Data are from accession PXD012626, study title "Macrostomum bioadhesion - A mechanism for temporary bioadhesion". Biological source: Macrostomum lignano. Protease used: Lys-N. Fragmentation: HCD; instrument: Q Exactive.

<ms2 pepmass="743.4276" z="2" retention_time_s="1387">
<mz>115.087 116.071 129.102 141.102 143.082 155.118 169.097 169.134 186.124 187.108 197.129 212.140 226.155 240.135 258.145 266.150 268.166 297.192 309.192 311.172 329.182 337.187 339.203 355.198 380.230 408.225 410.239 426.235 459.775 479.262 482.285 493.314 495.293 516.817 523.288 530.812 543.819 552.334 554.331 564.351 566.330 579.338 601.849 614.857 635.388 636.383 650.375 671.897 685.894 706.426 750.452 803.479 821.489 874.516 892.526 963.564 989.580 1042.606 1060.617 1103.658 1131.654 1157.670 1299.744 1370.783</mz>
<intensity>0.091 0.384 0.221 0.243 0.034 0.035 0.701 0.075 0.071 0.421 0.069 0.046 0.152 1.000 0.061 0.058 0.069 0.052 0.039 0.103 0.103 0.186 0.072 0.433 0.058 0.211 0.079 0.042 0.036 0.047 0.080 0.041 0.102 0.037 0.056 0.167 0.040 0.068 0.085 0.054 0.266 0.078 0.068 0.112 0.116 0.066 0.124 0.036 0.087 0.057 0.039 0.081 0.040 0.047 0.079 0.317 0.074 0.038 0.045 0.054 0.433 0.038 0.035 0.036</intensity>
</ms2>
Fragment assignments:
mz,ion
116.071,y1
187.108,y2
355.198,y4
523.288,y6
1157.670,y13
579.338,y13 2+
258.145,b2
329.182,b3
426.235,b4
554.331,b5
750.452,b7
821.489,b8
892.526,b9
963.564,b10
482.285,b10 2+
1060.617,b11
530.812,b11 2+
1131.654,b12
566.330,b12 2+
614.857,b13 2+
1299.744,b14
650.375,b14 2+
1370.783,b15
685.894,b15 2+
169.097,y2-H2O
337.187,y4-H2O
240.135,b2-H2O
311.172,b3-H2O
408.225,b4-H2O
803.479,b8-H2O
874.516,b9-H2O
1042.606,b11-H2O
1103.658,a12
115.087,internal-AA-CO
143.082,internal-AA
169.134,internal-PV-CO
197.129,internal-PV
226.155,internal-PK
266.150,internal-PAP
268.166,internal-PVA
297.192,internal-APK
339.203,internal-PVAA
410.239,internal-PVAAA
493.314,internal-PKPVA
564.351,internal-PKPVAA
Possible sequences:
* KEAPKPVAAAPAPAAP - confident, 99%
PTMs: none | Molecular formula: C68H112N18O19 | Backbone bonds with an ion: 13 of 15 | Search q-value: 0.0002 | Organism: Macrostomum lignano